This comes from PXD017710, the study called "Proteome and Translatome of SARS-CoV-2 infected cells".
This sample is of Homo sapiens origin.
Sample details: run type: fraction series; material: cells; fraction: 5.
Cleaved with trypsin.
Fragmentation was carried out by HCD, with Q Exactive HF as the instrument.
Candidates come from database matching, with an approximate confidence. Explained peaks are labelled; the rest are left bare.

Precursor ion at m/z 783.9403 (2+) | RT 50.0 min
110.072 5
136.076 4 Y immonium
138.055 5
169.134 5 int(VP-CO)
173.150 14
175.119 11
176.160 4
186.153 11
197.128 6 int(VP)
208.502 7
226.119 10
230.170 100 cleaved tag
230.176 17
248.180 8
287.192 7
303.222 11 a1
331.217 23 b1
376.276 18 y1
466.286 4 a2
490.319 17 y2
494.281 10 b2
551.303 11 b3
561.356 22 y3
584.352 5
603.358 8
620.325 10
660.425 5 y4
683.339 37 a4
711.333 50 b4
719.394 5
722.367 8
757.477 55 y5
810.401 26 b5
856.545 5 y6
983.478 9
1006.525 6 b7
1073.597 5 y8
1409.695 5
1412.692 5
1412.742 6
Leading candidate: (+229.16)-TYGC(+57.02)VPVANK(+229.16) 99%
Elemental formula: C64[13C]8H117N15[15N]2O19S
Monoisotopic mass: 1565.8641 Da
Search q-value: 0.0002
Protein match: Sperm-associated antigen 7 (SPAG7, O75391)
Protein's organism: Homo sapiens
Residues the ladder does not order: none